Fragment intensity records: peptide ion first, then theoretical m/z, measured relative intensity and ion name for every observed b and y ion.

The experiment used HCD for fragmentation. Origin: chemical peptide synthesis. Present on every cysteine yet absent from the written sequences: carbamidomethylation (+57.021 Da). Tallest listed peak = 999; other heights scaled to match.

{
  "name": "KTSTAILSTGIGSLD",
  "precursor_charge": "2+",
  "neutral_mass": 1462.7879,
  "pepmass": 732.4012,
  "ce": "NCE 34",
  "msms": {"134.045": [91, "y1"], "230.150": [118, "b2"], "247.129": [999, "y2"], "317.182": [31, "b3"], "334.161": [100, "y3"], "358.221": [68, "b7²⁺"], "391.182": [137, "y4"], "401.737": [31, "b8²⁺"], "418.230": [35, "b4"], "480.772": [67, "b10²⁺"], "489.267": [233, "b5"], "504.266": [110, "y5"], "561.288": [144, "y6"], "602.351": [751, "b6"], "662.336": [64, "y7"], "715.435": [594, "b7"], "749.368": [72, "y8"], "802.467": [203, "b8"], "862.452": [40, "y9"], "903.515": [155, "b9"], "960.536": [793, "b10"], "1073.620": [186, "b11"], "1130.642": [125, "b12"], "1217.674": [188, "b13"]}
}

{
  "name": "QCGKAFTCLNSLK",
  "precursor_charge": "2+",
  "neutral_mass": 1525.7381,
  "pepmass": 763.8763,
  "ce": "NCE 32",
  "msms": {"147.113": [435, "y1"], "260.197": [244, "y2"], "289.096": [249, "b2"], "347.229": [381, "y3"], "461.272": [210, "y4"], "699.847": [253, "y12²⁺"], "734.387": [290, "y6"], "835.434": [609, "y7"], "982.503": [749, "y8"], "1053.540": [999, "y9"], "1066.481": [132, "b9"], "1181.635": [184, "y10"], "1238.656": [461, "y11"]}
}

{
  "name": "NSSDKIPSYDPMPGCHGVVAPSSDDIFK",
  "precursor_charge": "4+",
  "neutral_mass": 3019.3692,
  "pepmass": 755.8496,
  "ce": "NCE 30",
  "msms": {"147.113": [147, "y1"], "202.082": [284, "b2"], "289.114": [33, "b3"], "294.181": [255, "y2"], "404.141": [112, "b4"], "407.265": [79, "y3"], "454.722": [181, "y8²⁺"], "490.240": [40, "y9²⁺"], "522.292": [110, "y4"], "532.236": [151, "b5"], "615.263": [71, "b17³⁺"], "645.320": [496, "b6"], "686.349": [88, "y13²⁺"], "724.351": [89, "y6"], "742.373": [99, "b7"], "766.349": [43, "b22³⁺"], "766.364": [43, "y14²⁺"], "811.383": [164, "y7"], "829.405": [108, "b8"], "843.401": [999, "y16²⁺"], "908.436": [546, "y8"], "908.921": [57, "y17²⁺"], "911.428": [63, "y25³⁺"], "940.439": [51, "y26³⁺"], "957.448": [375, "y18²⁺"], "979.473": [346, "y9"], "992.468": [53, "b9"], "1078.542": [245, "y10"], "1107.495": [238, "b10"], "1177.610": [51, "y11"], "1188.535": [75, "y22²⁺"], "1234.631": [128, "y12"], "1371.690": [39, "y13"]}
}

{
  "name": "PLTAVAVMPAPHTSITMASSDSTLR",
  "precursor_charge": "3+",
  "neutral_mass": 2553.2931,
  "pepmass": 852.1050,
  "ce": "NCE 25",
  "msms": {"175.119": [87, "y1"], "211.144": [556, "b2"], "312.192": [311, "b3"], "383.229": [512, "b4"], "476.283": [111, "y4"], "482.297": [463, "b5"], "553.334": [394, "b6"], "652.403": [247, "b7"], "678.342": [142, "y6"], "783.443": [223, "b8"], "802.391": [381, "y15²⁺"], "836.411": [242, "y8"], "886.436": [999, "y17²⁺"], "951.956": [659, "y18²⁺"], "967.451": [137, "y9"], "1001.490": [629, "y19²⁺"], "1037.009": [945, "y20²⁺"], "1068.499": [205, "y10"], "1086.543": [407, "y21²⁺"], "1122.062": [210, "y22²⁺"], "1172.585": [503, "y23²⁺"]}
}

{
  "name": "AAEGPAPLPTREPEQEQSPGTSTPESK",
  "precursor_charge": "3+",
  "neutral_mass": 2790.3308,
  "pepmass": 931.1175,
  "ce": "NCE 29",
  "msms": {"143.081": [175, "b2"], "147.113": [15, "y1"], "234.145": [118, "y2"], "272.124": [42, "b3"], "329.146": [84, "b4"], "426.198": [108, "b5"], "452.225": [213, "y9²⁺"], "460.240": [425, "y4"], "495.741": [46, "y10²⁺"], "497.235": [197, "b6"], "561.288": [78, "y5"], "594.288": [15, "b7"], "648.320": [72, "y6"], "688.320": [15, "y13²⁺"], "707.372": [79, "b8"], "708.859": [14, "b14²⁺"], "749.368": [40, "y7"], "772.889": [33, "b15²⁺"], "801.368": [39, "y15²⁺"], "806.389": [73, "y8"], "837.410": [48, "b16²⁺"], "901.439": [53, "b17²⁺"], "903.442": [654, "y9"], "943.940": [22, "y17²⁺"], "944.955": [68, "b18²⁺"], "990.474": [246, "y10"], "994.464": [22, "y18²⁺"], "1021.993": [11, "b20²⁺"], "1042.990": [655, "y19²⁺"], "1061.574": [12, "b11"], "1099.532": [67, "y20²⁺"], "1118.532": [65, "y11"], "1148.059": [999, "y21²⁺"], "1183.577": [119, "y22²⁺"], "1190.616": [66, "b12"], "1232.104": [234, "y23²⁺"], "1247.575": [45, "y12"], "1260.614": [157, "y24²⁺"], "1325.136": [33, "y25²⁺"], "1375.634": [43, "y13"], "1416.712": [36, "b14"], "1544.770": [20, "b15"], "1601.729": [19, "y15"], "1673.813": [21, "b16"], "1801.871": [12, "b17"], "1888.904": [16, "b18"]}
}